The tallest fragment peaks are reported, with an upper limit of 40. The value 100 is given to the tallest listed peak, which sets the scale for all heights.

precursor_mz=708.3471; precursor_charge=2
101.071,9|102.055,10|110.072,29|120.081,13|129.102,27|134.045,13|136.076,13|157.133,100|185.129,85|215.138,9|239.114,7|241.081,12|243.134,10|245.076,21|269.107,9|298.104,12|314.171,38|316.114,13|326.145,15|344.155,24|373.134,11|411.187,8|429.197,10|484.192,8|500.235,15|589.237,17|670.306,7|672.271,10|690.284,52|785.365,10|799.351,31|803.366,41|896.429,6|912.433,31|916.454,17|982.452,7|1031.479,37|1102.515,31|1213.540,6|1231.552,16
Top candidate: ALEADLLTNMHTS
Posterior probability: 0.99
Other candidates: n/a
Modified residues: none | Calculated mass: 1414.6762 Da | Error: +2.4 ppm | Bond coverage: 8 of 12 | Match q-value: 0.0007
Fragment annotation: 157.133: a2 | 185.129: b2 | 690.284: y6 | 803.366: y7 | 314.171: b3 | 1031.479: y9 | 1102.515: y10 | 110.072: immonium H | 344.155: y3 | 589.237: y5 | 916.454: y8 | 1231.552: y11 | 500.235: b5 | 326.145: y3-18 | 316.114: internal EAD | 298.104: internal EAD-18 | 429.197: internal LEAD | 102.055: immonium E | 243.134: internal LE | 785.365: y7-18 | 672.271: y6-18 | 215.138: internal LT | 269.107: internal MH | 484.192: internal TNMH | 239.114: internal HT | 1213.540: y11-18

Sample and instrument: Sample source (organism): Mus musculus. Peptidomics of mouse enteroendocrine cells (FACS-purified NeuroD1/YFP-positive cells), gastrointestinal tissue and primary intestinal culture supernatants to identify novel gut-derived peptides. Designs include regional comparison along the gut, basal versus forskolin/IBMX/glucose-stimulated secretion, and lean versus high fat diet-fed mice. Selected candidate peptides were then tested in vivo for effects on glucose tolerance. There was no protease digestion in this experiment. Analysis was carried out on Q Exactive.